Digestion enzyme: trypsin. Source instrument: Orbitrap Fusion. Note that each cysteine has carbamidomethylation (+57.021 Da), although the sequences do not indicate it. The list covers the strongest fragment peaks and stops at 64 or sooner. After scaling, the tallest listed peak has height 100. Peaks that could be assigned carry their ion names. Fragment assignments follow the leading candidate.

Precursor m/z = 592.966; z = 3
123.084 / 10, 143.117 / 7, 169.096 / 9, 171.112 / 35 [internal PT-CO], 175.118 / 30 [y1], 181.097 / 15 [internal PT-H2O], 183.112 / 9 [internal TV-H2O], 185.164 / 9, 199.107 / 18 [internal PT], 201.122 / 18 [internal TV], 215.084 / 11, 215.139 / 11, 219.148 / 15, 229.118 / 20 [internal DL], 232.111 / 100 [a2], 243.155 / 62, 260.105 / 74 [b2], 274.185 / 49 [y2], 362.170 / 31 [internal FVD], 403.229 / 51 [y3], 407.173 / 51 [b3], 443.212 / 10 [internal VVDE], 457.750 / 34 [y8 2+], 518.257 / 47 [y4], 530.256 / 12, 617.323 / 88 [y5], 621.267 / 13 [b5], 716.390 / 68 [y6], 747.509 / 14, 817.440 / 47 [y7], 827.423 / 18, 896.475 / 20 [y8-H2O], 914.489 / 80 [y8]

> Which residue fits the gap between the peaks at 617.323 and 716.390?
Observed 99.067, residue mass 99.068, matched to valine (V).

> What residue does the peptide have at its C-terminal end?
That is arginine (R).

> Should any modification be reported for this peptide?
No, there is none to report.

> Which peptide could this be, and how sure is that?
{"CVFVDLEPTVVDEVR": 0.99}

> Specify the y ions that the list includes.
y1, y2, y3, y4, y5, y6, y7 and y8.

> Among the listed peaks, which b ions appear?
b2, b3 and b5.

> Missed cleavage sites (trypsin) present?
Zero.